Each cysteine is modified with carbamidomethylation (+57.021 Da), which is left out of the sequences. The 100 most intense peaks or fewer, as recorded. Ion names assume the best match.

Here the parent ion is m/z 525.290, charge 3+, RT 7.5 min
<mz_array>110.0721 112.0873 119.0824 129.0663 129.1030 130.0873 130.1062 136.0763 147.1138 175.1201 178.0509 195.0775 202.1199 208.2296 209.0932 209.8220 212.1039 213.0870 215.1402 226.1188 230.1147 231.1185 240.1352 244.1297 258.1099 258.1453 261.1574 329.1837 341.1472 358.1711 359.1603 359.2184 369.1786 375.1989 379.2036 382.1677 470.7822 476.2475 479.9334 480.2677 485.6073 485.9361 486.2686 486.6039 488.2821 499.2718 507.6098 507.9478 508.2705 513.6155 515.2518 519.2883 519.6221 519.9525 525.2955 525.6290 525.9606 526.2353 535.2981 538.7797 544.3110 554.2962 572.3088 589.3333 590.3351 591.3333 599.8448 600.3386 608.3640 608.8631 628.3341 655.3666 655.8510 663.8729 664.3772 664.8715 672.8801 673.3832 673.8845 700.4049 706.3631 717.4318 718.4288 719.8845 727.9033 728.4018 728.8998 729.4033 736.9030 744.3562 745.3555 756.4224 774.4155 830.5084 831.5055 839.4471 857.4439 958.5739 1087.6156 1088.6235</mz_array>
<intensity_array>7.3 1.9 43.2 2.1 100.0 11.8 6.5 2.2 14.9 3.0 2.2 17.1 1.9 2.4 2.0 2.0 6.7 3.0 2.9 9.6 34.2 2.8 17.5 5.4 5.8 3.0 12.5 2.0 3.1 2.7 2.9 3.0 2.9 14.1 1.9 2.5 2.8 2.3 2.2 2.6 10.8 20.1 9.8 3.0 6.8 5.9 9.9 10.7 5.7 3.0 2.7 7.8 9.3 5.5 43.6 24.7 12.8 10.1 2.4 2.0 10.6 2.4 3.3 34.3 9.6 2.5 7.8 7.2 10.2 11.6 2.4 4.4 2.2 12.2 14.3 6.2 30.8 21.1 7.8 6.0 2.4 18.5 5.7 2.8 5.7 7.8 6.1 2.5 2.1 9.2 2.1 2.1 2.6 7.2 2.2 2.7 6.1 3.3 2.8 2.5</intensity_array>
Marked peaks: 147.1138: y1 +K | 261.1574: y2 +N | 375.1989: y3 +N | 488.2821: y4 +L | 589.3333: y5 +T | 717.4318: y6 +K | 359.2184: y6 2+ | 830.5084: y7 +I | 958.5739: y8 +Q | 1087.6156: y9 +E | 544.3110: y9 2+ | 608.3640: y10 2+ +K | 672.8801: y11 2+ +E | 736.9030: y12 2+ +Q | 230.1147: b2 +TQ | 359.1603: b3 +E | 244.1297: b4 2+ +K | 744.3562: b6 +EQ | 857.4439: b7 +I | 600.3386: b10 2+ +KTL | 129.1030: y1-H2O | 130.0873: y1-NH3 | 358.1711: y3-NH3 | 572.3088: y5-NH3 | 700.4049: y6-NH3 | 470.7822: y8-H2O 2+ | 599.8448: y10-NH3 2+ | 663.8729: y11-H2O 2+ | 727.9033: y12-H2O 2+ | 728.4018: y12-NH3 2+ | 212.1039: b2-H2O | 213.0870: b2-NH3 | 341.1472: b3-H2O | 202.1199: a2 | 519.2883: precursor-H2O 3+ | 519.6221: precursor-NH3 3+ | 525.2955: precursor 3+ | 215.1402: int(TL) | 240.1352: int(EK-H2O) | 258.1099: int(QE) | 258.1453: int(EK) | 329.1837: int(TLN) | 515.2518: int(QEKE) | 130.1062: y1-H2O isotope | 231.1185: b2 isotope | 519.9525: precursor-NH3 3+ isotope | 525.6290: precursor 3+ isotope | 525.9606: precursor 3+ 2nd isotope | 590.3351: y5 isotope | 591.3333: y5 2nd isotope | 608.8631: y10 2+ isotope | 664.3772: y11-H2O 2+ isotope | 673.3832: y11 2+ isotope | 673.8845: y11 2+ 2nd isotope | 718.4288: y6 isotope | 728.8998: y12-NH3 2+ isotope | 729.4033: y12-NH3 2+ 2nd isotope | 745.3555: b6 isotope | 831.5055: y7 isotope | 1088.6235: y9 isotope
Ranked matches:
#1 TQEKEQIKTLNNK - 99%
Mods: none
Elemental formula: C66H116N20O24
Calculated mass: 1572.8471 Da
Explained intensity: 73%
Taxon: Homo sapiens

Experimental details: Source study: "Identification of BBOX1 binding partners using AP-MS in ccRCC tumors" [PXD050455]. Source organism: Homo sapiens. Conditions of this sample: material: cell-derived xenograft tumor; extract: HA-agarose immunoprecipitate, tryptic digest. Enzymatic digestion was performed using trypsin. Spectra were recorded on Q Exactive HF using HCD fragmentation.